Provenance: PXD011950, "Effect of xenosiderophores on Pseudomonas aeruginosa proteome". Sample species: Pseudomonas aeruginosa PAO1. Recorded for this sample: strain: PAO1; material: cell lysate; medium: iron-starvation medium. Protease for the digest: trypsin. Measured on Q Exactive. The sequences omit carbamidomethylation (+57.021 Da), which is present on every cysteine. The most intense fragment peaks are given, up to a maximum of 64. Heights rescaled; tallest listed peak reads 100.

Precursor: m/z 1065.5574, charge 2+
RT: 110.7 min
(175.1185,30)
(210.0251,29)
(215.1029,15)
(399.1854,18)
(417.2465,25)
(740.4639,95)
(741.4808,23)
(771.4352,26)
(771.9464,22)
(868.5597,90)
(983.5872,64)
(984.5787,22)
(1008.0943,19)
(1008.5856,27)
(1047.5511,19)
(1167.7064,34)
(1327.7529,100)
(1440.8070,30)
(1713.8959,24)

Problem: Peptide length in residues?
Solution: 19 amino acid residues.

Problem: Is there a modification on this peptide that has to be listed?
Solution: Negative.

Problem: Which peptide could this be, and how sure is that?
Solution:
  DVTTGDTLCAIDKPIILER: confident

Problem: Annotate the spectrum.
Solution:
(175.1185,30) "y1"
(210.0251,29) "none"
(215.1029,15) "b2"
(399.1854,18) "b4-18"
(417.2465,25) "y3"
(740.4639,95) "y6"
(741.4808,23) "none"
(771.4352,26) "y13^2+"
(771.9464,22) "none"
(868.5597,90) "y7"
(983.5872,64) "y8"
(984.5787,22) "none"
(1008.0943,19) "none"
(1008.5856,27) "none"
(1047.5511,19) "none"
(1167.7064,34) "y10"
(1327.7529,100) "y11"
(1440.8070,30) "y12"
(1713.8959,24) "b16"

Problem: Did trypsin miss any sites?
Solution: The peptide contains none.

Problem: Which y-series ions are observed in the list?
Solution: y1, y3, y6, y7, y8, y10, y11, y12 and y13.